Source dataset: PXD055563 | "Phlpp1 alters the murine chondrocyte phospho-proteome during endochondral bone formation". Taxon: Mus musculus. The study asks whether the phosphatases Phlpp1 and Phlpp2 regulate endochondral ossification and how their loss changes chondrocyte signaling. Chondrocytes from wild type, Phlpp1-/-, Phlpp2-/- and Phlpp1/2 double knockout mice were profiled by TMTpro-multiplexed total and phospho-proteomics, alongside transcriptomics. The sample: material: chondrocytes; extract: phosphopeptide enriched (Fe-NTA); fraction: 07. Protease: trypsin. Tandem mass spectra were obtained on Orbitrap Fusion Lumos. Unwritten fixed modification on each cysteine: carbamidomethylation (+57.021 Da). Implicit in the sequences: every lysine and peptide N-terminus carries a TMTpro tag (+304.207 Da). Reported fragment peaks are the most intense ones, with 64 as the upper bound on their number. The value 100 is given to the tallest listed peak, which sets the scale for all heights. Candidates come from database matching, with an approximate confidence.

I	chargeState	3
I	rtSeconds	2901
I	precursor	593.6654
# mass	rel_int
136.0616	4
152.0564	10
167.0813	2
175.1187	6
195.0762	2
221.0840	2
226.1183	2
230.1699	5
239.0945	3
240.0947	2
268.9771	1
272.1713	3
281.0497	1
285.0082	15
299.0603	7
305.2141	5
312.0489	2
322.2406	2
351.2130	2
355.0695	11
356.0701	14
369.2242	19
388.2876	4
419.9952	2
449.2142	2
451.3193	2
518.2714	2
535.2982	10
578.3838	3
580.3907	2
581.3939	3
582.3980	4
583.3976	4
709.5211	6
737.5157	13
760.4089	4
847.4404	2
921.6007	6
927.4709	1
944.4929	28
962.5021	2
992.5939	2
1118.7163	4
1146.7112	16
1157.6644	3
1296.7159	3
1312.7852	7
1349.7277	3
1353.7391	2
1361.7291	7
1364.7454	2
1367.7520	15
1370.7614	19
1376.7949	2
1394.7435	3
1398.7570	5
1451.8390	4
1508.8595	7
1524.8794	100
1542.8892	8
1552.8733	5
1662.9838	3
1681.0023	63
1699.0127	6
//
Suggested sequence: KPSPQPS[Phospho]PPR (0.99)
Mods: phosphorylation on S7
Molecular formula: C64[13C]14H130N17[15N]4O23P
Monoisotopic mass: 1777.9737 Da
Explained intensity: 26%
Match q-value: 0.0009
From protein: Cyclin-K (Ccnk, O88874)
Protein positions: 323-332
Taxon: Mus musculus
Annotated peaks: y1 175.1187, y2 272.1713, tag ion 305.2141, y3-18 351.2130, y3 369.2242, y5-98 535.2982, a1 709.5211, b1 737.5157, y7-98 760.4089, y8-98 847.4404, b3 921.6007, y9-98 944.4929, a5 1118.7163, b5 1146.7112, b7-98 1312.7852